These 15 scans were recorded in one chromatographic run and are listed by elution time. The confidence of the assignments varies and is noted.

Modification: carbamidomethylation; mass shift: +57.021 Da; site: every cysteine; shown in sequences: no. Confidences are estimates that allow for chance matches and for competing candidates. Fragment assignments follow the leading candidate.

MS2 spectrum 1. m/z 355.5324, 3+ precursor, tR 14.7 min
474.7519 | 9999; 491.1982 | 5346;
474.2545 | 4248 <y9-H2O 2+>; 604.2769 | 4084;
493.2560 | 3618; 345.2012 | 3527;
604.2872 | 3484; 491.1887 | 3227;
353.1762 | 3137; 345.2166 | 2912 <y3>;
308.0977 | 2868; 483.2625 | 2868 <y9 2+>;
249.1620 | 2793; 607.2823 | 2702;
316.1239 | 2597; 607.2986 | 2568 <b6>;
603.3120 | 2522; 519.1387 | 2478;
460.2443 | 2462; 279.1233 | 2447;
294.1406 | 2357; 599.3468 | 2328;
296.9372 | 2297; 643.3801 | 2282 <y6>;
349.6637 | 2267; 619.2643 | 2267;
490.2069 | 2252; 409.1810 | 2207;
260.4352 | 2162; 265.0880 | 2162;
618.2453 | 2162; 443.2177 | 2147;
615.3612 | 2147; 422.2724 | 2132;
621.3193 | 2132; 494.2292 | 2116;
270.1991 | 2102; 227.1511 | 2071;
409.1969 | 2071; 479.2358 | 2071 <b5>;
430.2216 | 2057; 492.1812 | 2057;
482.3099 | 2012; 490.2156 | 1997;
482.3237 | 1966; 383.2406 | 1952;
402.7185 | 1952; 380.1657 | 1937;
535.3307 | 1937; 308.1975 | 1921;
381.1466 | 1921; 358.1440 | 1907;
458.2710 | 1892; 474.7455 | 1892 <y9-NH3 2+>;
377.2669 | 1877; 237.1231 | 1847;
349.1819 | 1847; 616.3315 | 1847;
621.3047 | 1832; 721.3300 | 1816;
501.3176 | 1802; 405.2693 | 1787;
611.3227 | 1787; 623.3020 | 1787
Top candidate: VQGHGQIPTK
Confidence: fairly high
Matched intensity: 12%; Bonds covered: 5 of 9; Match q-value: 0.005; Protein match: Chaperone protein DnaJ (NEF87_001380, A0ABY6HNV9)

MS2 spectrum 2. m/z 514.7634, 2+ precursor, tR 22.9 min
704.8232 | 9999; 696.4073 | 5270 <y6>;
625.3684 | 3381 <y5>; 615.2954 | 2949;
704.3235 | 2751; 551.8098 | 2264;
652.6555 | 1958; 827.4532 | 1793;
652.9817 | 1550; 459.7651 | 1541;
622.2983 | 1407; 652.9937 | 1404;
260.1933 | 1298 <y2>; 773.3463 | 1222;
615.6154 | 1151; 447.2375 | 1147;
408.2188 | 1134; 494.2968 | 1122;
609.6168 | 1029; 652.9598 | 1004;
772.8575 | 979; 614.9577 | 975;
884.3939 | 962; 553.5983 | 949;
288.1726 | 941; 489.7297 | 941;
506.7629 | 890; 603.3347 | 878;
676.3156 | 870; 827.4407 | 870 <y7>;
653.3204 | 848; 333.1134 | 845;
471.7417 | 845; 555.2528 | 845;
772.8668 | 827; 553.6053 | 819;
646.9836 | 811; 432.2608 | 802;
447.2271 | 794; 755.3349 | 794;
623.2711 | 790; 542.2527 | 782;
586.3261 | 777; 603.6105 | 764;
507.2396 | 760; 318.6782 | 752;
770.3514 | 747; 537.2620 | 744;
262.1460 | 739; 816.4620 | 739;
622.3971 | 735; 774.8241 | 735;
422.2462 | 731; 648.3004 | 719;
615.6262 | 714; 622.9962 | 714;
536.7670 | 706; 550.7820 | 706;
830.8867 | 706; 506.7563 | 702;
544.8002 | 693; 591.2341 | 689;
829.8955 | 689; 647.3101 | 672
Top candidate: SNMAIHDIK
Confidence: fairly high
Matched intensity: 13%; Bonds covered: 4 of 8; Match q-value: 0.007; Protein match: PCI domain-containing protein (NEF87_003698, A0ABY6HV68)

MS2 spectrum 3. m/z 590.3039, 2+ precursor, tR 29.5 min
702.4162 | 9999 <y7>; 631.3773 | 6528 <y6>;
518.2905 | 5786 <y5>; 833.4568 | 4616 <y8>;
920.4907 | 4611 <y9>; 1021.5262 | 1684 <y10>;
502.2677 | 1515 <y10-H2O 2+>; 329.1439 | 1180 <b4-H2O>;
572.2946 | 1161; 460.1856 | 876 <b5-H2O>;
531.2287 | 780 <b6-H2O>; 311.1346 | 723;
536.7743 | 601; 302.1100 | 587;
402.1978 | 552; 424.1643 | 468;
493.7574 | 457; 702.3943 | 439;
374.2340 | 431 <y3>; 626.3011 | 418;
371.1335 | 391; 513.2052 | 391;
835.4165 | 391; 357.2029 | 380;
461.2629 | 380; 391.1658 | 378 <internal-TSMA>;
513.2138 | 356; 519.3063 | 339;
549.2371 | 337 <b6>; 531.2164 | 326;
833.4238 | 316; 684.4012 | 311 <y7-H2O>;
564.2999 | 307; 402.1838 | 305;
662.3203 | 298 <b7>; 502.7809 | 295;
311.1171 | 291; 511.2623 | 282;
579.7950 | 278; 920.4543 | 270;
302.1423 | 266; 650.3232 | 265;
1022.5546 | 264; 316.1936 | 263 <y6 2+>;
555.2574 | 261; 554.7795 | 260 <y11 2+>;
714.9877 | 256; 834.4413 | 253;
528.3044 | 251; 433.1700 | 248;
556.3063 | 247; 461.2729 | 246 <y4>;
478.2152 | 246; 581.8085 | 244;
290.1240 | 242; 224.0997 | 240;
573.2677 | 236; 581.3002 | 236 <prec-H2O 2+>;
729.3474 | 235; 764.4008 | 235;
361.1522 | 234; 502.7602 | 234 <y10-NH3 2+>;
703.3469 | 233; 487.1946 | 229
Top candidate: ASTSMAIGSNIK
Confidence: high
Matched intensity: 72%; Bonds covered: 9 of 11; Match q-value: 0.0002; Protein match: Crotonobetainyl-CoA reductase (NEF87_001191, A0ABY6HN16)

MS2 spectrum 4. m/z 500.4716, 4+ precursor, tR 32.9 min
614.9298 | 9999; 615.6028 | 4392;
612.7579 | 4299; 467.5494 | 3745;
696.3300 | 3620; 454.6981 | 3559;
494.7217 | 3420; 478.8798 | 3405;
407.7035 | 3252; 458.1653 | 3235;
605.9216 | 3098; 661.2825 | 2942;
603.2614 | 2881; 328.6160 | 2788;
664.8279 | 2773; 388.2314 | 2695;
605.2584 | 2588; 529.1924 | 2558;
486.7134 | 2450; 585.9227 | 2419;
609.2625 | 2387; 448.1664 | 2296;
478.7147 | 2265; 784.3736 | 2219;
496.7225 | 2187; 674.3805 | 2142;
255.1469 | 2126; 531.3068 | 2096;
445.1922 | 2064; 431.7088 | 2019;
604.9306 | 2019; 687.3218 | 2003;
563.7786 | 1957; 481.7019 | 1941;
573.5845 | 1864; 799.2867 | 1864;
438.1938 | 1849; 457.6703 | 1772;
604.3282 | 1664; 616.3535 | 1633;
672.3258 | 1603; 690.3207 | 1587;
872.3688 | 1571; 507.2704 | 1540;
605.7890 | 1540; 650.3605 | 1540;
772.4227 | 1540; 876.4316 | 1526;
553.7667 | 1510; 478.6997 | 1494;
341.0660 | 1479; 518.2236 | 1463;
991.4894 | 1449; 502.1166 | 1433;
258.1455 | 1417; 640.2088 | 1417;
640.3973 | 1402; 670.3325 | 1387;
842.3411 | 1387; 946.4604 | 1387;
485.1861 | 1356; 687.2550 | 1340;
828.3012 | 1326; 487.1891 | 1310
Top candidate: no peptide assigned

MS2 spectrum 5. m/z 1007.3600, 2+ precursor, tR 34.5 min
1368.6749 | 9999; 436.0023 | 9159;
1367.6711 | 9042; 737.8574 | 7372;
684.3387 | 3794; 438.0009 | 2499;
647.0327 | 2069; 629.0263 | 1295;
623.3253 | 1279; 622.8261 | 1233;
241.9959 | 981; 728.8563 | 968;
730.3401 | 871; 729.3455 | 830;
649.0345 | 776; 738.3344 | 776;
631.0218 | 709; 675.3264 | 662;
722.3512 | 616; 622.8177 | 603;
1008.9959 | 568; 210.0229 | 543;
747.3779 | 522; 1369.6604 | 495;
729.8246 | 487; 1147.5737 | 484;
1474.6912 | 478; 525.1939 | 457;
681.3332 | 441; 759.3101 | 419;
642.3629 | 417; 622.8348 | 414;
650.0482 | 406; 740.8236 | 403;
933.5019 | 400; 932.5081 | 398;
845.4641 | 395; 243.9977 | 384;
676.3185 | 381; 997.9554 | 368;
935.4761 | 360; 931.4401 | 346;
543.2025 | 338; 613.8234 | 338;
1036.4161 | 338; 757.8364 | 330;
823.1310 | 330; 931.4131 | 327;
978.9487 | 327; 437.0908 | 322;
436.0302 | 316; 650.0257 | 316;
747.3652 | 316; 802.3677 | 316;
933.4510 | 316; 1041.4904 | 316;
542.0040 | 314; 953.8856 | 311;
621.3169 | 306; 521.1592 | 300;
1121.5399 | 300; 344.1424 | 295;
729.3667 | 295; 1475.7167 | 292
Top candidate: no peptide assigned

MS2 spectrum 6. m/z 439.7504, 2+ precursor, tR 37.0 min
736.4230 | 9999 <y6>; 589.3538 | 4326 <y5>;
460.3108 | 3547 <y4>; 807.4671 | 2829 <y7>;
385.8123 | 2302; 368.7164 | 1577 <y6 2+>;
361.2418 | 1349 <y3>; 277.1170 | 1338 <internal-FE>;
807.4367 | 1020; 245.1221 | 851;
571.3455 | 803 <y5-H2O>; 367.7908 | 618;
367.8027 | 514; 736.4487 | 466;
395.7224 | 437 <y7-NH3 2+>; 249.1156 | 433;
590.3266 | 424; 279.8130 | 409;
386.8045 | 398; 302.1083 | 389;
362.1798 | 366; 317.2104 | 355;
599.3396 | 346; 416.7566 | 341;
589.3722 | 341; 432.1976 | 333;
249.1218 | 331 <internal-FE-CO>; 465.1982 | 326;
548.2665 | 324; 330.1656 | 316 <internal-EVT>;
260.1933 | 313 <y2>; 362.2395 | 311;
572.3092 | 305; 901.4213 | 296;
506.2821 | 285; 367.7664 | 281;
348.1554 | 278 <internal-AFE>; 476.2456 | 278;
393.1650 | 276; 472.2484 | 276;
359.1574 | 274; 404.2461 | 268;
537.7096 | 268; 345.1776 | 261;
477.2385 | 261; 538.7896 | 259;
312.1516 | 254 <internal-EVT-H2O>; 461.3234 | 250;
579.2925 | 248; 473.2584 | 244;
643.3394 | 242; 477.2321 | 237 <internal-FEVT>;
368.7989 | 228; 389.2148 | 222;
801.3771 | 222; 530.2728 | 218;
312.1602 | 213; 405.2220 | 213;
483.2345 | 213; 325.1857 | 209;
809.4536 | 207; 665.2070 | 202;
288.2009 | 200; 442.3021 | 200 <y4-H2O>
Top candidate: AAFEVTIK
Confidence: high
Matched intensity: 61%; Bonds covered: 6 of 7; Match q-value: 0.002; Protein match: DNA-directed RNA polymerase subunit Rpo1C (rpo1C, A0ABY6HP60)

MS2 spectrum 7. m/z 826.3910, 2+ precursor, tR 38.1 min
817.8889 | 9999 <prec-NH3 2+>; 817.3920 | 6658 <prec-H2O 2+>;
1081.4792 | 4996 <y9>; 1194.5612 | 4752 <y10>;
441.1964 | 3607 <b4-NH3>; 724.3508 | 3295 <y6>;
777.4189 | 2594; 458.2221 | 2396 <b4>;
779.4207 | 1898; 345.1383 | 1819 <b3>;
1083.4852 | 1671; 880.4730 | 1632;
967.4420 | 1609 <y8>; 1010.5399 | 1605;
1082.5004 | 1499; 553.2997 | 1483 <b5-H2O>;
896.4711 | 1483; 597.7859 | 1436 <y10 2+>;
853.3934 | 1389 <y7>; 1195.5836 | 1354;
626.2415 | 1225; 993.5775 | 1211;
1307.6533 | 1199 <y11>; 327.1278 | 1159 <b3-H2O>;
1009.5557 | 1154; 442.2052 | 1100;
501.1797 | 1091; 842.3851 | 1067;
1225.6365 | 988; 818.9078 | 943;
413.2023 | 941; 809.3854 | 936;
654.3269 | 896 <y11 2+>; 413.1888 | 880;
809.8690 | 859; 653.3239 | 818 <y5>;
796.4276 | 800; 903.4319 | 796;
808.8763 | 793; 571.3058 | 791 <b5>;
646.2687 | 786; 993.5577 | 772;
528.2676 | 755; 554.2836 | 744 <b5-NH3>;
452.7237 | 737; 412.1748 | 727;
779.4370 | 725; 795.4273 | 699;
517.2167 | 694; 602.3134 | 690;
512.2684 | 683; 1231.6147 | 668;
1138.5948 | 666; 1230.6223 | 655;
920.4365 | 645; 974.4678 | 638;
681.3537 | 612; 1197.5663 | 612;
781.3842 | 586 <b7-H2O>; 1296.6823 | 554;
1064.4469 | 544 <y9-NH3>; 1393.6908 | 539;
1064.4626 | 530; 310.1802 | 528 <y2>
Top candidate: QSEILNNEADDLYK
Confidence: high
Matched intensity: 55%; Bonds covered: 8 of 13; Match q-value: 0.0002; Protein match: Tetratricopeptide repeat protein (NEF87_002794, A0ABY6HSM3)

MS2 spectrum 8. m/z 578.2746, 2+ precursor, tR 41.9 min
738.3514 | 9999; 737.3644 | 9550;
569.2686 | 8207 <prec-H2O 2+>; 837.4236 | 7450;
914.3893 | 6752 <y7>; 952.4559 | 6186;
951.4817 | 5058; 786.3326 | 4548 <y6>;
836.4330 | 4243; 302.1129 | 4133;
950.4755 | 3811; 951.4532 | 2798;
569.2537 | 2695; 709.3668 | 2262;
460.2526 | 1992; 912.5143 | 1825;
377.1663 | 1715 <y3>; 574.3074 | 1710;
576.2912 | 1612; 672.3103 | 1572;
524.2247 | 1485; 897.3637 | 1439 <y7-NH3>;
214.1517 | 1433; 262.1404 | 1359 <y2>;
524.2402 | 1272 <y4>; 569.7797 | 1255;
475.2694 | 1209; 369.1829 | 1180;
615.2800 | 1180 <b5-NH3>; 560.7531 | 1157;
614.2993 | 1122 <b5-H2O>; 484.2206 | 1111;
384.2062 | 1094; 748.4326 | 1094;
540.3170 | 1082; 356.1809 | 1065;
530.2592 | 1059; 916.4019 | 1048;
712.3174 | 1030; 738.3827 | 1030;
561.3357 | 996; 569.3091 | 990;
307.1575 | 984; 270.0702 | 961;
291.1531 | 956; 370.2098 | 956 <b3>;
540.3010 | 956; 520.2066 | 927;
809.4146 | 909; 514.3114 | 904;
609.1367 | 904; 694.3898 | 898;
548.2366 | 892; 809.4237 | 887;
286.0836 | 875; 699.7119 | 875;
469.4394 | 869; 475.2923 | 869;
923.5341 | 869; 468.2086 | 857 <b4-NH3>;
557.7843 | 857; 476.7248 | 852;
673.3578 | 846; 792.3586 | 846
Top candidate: QIQDFFDDK
Confidence: fairly high
Matched intensity: 22%; Bonds covered: 5 of 8; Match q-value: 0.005; Protein match: KH and PIN-domain containing protein (NEF87_000660, A0ABY6HLX1)

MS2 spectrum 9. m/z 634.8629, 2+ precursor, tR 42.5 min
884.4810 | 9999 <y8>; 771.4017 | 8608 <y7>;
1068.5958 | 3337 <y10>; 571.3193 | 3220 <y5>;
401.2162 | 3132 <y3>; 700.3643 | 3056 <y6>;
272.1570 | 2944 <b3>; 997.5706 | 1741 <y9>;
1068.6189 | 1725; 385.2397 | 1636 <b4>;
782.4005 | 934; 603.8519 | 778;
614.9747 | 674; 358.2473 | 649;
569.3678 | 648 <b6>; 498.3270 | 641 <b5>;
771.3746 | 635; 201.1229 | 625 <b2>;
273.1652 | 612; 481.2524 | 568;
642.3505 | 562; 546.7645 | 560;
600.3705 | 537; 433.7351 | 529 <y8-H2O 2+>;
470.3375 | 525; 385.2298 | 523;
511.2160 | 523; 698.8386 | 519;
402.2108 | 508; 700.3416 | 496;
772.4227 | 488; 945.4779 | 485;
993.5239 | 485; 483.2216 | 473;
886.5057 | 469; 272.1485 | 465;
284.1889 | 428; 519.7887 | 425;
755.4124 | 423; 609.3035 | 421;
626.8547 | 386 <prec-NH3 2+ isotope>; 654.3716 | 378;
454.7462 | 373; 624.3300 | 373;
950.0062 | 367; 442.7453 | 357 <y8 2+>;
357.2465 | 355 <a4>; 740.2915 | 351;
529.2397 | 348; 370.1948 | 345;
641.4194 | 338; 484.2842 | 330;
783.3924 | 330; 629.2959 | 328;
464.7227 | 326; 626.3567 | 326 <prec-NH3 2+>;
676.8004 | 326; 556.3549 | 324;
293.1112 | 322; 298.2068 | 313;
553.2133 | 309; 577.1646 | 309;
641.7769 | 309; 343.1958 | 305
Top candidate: TVAIIAEGIPER
Confidence: high
Matched intensity: 65%; Bonds covered: 7 of 11; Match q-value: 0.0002; Protein match: ATP citrate synthase (NEF87_000072, A0ABY6HJT3)

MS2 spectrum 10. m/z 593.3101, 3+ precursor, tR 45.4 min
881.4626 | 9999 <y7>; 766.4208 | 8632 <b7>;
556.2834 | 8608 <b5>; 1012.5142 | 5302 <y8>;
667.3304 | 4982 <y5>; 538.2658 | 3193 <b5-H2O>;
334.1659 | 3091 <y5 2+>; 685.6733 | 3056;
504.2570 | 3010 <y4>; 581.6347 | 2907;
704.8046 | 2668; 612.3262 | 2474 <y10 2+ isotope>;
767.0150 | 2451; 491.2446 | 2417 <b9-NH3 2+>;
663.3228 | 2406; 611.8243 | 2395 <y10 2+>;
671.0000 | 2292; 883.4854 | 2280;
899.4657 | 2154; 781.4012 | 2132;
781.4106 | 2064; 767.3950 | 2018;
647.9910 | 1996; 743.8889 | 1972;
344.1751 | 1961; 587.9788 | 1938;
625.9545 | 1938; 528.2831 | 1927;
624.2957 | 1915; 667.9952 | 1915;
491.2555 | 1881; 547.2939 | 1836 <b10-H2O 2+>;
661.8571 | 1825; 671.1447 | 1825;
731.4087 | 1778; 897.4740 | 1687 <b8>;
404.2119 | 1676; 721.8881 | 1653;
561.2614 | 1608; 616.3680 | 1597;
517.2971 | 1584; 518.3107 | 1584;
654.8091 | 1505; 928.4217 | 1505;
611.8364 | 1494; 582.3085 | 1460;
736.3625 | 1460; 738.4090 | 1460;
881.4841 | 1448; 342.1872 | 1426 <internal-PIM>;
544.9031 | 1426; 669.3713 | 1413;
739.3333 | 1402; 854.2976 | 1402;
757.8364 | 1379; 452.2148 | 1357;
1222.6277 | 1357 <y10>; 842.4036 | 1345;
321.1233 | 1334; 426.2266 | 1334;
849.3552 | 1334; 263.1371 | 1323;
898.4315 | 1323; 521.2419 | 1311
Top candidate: RNPSTPIMTIYLDEK
Confidence: fairly high
Matched intensity: 41%; Bonds covered: 5 of 14; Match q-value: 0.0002; Protein match: DNA-directed RNA polymerase subunit Rpo1C (rpo1C, A0ABY6HP60)

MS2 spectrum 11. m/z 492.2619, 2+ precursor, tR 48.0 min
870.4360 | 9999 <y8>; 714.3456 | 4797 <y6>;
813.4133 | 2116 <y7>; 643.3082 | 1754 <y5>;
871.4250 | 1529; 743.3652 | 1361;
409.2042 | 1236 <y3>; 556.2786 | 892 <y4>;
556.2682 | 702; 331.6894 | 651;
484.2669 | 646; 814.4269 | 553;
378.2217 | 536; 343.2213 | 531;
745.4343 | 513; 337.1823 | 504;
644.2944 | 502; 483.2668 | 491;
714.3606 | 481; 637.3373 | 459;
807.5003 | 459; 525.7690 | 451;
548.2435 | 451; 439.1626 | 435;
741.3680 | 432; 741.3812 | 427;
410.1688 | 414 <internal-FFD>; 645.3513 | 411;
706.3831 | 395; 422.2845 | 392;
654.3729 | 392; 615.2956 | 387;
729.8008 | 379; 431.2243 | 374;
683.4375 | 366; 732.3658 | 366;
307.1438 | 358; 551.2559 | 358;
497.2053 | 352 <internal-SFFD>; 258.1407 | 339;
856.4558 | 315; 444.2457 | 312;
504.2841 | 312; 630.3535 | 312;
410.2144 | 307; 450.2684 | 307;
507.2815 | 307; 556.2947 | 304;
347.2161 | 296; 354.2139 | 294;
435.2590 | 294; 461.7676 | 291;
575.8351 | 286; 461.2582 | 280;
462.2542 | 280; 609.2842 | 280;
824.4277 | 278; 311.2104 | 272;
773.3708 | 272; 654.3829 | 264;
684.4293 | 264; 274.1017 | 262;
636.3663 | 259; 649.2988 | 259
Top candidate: IGVASFFDK
Confidence: fairly high
Matched intensity: 48%; Bonds covered: 6 of 8; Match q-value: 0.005; Protein match: 3-hydroxypropionyl-coenzyme A dehydratase (NEF87_002232, A0ABY6HR08)

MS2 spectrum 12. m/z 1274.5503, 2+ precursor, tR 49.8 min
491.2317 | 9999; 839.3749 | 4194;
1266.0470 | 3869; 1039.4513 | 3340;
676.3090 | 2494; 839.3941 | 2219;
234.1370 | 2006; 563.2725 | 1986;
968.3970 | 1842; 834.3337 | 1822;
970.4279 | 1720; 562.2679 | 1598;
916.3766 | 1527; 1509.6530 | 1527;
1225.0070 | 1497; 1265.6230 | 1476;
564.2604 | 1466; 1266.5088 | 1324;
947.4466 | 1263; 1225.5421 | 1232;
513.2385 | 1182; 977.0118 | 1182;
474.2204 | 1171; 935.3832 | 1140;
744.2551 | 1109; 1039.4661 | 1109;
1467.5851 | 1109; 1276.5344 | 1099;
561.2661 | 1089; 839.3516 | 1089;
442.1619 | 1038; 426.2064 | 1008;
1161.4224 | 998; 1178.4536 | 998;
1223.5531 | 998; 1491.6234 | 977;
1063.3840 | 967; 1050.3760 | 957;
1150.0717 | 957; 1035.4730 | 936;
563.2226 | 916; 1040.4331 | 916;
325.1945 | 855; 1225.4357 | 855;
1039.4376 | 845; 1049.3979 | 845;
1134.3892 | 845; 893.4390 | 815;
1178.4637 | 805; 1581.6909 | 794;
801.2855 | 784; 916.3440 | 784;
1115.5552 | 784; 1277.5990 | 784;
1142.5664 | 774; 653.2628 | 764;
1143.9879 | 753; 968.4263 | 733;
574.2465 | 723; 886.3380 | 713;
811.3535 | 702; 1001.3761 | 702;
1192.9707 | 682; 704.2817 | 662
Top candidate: no reliable match

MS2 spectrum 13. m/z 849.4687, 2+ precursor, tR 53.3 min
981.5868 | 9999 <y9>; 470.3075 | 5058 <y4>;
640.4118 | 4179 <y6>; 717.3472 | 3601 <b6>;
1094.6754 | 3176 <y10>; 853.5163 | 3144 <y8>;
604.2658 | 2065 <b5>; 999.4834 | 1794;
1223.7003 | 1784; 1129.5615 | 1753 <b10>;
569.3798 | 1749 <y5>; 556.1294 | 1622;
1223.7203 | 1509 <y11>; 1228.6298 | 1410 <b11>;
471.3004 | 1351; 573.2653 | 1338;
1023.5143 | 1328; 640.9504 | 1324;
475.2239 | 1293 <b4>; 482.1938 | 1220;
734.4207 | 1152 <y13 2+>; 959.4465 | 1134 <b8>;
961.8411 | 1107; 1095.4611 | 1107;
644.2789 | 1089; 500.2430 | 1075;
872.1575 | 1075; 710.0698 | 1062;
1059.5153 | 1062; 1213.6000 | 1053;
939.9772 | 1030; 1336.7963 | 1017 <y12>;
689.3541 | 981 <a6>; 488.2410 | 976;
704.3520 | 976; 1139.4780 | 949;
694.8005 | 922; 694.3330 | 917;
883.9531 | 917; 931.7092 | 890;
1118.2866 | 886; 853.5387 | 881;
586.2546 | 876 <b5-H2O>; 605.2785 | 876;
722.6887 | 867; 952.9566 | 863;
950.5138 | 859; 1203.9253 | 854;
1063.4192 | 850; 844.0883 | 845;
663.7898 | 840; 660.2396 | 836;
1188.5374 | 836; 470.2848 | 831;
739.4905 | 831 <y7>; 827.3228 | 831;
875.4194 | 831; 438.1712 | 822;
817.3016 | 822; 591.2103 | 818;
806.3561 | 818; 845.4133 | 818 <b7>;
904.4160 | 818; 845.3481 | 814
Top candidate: TEMLEIQNVAVPVVR
Confidence: high
Matched intensity: 50%; Bonds covered: 10 of 14; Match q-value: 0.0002; Protein match: Ferritin-like diiron domain-containing protein (NEF87_002171, A0ABY6HTK6)

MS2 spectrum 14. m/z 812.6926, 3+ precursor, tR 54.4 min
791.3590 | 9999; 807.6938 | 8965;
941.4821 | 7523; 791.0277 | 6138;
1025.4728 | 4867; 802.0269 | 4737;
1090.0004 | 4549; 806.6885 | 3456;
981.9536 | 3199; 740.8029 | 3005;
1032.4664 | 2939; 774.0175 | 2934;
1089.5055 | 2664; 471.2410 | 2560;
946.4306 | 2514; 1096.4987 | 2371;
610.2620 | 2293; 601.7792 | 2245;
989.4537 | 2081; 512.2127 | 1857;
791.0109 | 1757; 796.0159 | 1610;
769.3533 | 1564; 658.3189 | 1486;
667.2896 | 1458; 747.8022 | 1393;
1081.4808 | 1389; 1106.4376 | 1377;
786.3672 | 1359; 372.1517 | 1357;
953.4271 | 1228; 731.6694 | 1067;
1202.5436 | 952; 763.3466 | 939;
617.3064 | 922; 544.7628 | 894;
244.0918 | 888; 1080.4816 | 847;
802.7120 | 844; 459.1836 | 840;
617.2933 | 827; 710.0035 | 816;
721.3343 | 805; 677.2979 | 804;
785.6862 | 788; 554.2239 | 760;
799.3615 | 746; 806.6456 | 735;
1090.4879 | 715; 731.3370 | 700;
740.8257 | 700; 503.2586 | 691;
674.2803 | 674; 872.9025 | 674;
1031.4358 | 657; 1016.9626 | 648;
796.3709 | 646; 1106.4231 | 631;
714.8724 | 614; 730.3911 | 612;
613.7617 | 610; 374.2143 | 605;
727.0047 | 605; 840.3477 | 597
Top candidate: not identified

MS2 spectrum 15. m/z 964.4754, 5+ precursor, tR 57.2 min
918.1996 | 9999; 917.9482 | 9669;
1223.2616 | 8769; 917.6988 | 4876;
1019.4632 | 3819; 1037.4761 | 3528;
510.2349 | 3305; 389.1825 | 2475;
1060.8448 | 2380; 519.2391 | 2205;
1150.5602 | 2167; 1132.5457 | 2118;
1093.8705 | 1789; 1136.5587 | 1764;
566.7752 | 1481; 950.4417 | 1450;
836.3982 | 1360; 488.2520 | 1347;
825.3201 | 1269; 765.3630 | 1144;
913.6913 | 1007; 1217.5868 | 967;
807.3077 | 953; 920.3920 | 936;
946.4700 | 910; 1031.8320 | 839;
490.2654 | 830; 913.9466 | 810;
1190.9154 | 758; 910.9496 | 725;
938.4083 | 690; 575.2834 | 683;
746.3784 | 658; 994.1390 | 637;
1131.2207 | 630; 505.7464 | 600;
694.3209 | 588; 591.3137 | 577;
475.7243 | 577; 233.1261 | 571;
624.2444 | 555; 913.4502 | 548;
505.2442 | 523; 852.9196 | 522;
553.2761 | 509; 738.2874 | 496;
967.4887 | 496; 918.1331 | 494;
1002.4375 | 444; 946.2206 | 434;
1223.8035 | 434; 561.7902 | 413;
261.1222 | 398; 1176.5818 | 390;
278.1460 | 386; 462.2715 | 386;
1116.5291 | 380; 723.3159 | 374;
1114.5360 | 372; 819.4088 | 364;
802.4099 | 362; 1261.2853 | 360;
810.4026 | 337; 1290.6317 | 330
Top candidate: not identified

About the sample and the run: organism=Candidatus Lokiarchaeum ossiferum. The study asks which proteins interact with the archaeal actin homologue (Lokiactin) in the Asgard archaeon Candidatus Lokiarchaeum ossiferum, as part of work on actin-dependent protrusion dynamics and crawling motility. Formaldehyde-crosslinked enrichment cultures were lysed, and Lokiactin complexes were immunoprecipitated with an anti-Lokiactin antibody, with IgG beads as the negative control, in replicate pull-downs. Recorded for this sample: material: formaldehyde-crosslinked cell lysate; treatment: anti-Lokiactin antibody pull-down; extract: immunoprecipitation, on-bead digest. The sample was digested using trypsin. Acquisition was done on timsTOF HT.